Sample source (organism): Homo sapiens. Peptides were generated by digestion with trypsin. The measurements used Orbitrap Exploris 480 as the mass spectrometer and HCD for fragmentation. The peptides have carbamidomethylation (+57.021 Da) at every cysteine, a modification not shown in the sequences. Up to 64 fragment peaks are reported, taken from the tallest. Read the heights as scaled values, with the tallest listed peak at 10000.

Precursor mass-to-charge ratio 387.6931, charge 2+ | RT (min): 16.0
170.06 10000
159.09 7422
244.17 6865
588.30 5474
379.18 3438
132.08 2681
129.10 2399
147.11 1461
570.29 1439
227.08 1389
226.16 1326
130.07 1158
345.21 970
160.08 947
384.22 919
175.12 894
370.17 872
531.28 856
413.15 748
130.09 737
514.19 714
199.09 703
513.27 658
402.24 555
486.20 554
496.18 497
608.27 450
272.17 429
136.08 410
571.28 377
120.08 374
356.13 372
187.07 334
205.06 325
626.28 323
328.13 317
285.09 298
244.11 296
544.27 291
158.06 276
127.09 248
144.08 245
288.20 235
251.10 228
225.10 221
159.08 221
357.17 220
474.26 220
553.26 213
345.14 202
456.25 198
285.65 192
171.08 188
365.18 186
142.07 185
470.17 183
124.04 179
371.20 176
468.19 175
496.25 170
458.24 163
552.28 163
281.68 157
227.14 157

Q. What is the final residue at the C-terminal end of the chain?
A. Residue: lysine (K).

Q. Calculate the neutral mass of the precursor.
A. It is 773.372 Da, since (m/z − 1.00728) × 2 gives that value.

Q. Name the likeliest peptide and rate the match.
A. {"WGEGTPK": "firm"}

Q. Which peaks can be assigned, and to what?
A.
m/z 129.10: y1-H2O
m/z 130.09: y1-NH3
m/z 147.11: y1
m/z 159.08: internal GT
m/z 159.09: immonium W
m/z 187.07: internal GE
m/z 226.16: y2-H2O
m/z 227.14: y2-NH3
m/z 244.11: b2
m/z 244.17: y2
m/z 285.65: y6-H2O++
m/z 345.14: internal GEGT
m/z 345.21: y3
m/z 379.18: precursor-NH3++
m/z 384.22: y4-H2O
m/z 402.24: y4
m/z 513.27: y5-H2O
m/z 531.28: y5
m/z 570.29: y6-H2O
m/z 588.30: y6